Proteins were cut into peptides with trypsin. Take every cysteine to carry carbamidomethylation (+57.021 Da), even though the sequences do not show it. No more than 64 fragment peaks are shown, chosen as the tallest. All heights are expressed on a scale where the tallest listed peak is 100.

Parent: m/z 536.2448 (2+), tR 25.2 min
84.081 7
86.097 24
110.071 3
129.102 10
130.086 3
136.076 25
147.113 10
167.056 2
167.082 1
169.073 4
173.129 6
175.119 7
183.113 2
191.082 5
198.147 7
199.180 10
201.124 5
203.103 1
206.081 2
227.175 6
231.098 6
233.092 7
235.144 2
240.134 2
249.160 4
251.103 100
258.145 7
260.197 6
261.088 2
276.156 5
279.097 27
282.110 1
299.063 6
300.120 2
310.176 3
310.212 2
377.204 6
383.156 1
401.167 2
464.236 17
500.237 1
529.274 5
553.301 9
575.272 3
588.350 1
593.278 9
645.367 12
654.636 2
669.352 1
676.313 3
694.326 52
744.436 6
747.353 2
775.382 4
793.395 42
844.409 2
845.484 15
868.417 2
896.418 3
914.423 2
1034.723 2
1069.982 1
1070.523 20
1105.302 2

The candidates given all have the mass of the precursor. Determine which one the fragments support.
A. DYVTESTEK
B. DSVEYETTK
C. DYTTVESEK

Best fit: A

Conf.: 99%
Peak identities: Imm-K-NH3 84.08; y1-H2O 129.10; y1-NH3 130.09; Imm-Y 136.08; y1 147.11; internal-VT-CO 173.13; internal-VT-H2O 183.11; internal-VT 201.12; internal-TE-CO 203.10; internal-TE 231.10; a2 251.10; y2-H2O 258.15; b2-H2O 261.09; y2 276.16; b2 279.10; y3 377.20; y4 464.24; y5-H2O 575.27; y5 593.28; y6-H2O 676.31; y6 694.33; y7-H2O 775.38; y7 793.40